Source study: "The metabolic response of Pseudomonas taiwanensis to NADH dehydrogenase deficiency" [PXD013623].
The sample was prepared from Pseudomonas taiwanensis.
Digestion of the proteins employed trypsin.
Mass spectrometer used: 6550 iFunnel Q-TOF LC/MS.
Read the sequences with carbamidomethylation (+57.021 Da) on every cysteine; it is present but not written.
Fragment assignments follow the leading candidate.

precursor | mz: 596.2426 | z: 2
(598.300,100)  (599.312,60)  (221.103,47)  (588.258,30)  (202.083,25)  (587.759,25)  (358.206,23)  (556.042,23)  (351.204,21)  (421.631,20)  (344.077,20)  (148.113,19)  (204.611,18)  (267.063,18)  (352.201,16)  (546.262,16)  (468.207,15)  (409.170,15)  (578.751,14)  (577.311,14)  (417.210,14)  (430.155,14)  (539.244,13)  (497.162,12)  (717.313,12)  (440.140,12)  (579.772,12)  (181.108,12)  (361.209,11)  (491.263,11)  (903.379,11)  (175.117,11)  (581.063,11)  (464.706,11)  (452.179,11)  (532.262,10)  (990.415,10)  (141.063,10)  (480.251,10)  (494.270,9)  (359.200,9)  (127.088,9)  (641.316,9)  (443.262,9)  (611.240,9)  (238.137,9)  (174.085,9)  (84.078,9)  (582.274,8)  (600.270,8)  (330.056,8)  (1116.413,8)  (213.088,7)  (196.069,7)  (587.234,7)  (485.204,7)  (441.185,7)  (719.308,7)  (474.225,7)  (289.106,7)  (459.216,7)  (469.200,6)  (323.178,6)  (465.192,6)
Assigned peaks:
174.085,a2
175.117,y1
202.083,b2
359.200,y3
474.225,y4
587.234,precursor-H2O 2+
717.313,y7
903.379,y9
990.415,y10
Putative IDs: {"SNSGEGGEDPSR": "90%"}
Elemental formula: C44H70N16O23 | Calculated mass: 1190.4800 Da | Observed mass: 1190.471 Da